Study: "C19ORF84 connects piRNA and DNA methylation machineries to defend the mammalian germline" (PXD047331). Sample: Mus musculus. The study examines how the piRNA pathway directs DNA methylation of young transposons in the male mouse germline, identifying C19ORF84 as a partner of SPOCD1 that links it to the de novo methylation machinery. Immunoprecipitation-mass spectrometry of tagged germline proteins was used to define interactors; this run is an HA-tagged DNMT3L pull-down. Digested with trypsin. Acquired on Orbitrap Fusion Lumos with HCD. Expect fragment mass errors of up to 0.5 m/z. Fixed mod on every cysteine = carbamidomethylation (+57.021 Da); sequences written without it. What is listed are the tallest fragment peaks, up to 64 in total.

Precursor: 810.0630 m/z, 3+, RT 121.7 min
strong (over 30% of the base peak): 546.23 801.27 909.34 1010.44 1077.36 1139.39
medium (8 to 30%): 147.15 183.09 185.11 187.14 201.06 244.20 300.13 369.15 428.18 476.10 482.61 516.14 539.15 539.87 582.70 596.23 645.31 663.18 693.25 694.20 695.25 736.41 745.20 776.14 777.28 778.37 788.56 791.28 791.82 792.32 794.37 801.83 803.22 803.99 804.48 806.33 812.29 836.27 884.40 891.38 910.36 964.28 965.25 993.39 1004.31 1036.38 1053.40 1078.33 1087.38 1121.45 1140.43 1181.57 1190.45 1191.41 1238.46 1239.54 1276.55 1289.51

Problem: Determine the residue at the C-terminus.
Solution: Arginine, i.e. R.

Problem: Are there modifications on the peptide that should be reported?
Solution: The answer is no.

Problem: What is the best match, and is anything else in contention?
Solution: GEDGDKYAQLLVETDTFGSQVR
Estimated confidence: 0.99

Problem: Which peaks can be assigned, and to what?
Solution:
y5	546.23
y6	693.25
y7	794.37
y8	909.34
y9	1010.44
y10	1139.39
y11	1238.46
y21+++	791.28
b8	836.27
b9	964.28
b9++	482.61
b10	1077.36
b10++	539.15
b11	1190.45
b11++	596.23
b12	1289.51
b12++	645.31
y9-NH3	993.39
y20++ or y10-H2O	1121.45
y6 isotope	694.20
y8 isotope	910.36
b9 isotope	965.25
b10 isotope	1078.33
y10 isotope	1140.43
b11 isotope	1191.41
y11 isotope	1239.54

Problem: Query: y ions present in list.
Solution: y5, y6, y7, y8, y9, y10, y11 and y21.